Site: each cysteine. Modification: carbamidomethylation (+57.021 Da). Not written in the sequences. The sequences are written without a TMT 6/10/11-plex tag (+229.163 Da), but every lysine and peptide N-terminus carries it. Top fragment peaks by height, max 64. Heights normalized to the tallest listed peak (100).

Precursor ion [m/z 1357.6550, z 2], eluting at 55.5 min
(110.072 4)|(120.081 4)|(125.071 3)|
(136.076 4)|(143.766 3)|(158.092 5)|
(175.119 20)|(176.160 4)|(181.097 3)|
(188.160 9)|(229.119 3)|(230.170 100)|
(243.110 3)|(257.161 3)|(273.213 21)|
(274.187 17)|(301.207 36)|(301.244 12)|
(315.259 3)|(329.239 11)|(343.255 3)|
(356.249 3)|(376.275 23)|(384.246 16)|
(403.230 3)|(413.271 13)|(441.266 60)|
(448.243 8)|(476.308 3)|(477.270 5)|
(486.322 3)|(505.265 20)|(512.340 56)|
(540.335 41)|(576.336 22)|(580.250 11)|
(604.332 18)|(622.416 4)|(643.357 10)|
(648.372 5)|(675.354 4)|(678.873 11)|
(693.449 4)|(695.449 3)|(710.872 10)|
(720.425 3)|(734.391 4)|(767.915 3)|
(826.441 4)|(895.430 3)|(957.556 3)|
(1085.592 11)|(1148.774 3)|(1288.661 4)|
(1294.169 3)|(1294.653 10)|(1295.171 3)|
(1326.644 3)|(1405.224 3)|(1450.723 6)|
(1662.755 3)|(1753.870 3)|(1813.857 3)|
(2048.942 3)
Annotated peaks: 136.076 -> Y immonium, 158.092 -> y(1)-NH3, 175.119 -> y(1), 230.170 -> tag ion, 257.161 -> y(2)-NH3, 273.213 -> a(1), 274.187 -> y(2), 301.207 -> b(1), 384.246 -> b(2)-CH4SO, 403.230 -> y(3), 441.266 -> b(3)-CH4SO, 448.243 -> b(2), 477.270 -> a(3), 505.265 -> b(3), 540.335 -> b(4)-CH4SO, 576.336 -> a(4), 604.332 -> b(4), 826.441 -> y(7)-NH3, 1085.592 -> y(9), 1450.723 -> y(12)
Sequence: AM(ox)GVPM(ox)MGLDYSDEINQVVEVR
Reliability: 60%
Alternatives: AM(ox)GVPMM(ox)GLDYSDEINQVVEVR (confidence 30%)
Positional isomers that this scan does not fully resolve.
Protein: Pregnancy zone protein (Pzp, Q61838)
Measured neutral mass: 2713.295 Da

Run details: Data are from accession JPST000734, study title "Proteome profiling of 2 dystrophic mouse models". Sample species: Mus musculus. Experimental condition: strain: C57BL/6 background; material: tibialis anterior muscle; health: mixed: healthy and Duchenne muscular dystrophy models; time: 80 weeks of age; multiplexed genotypes: wild type, mdx, mdx52 (3 mice each); fraction: IEF fraction 12. Protease for the digest: trypsin. Spectra were recorded on Q Exactive using HCD fragmentation.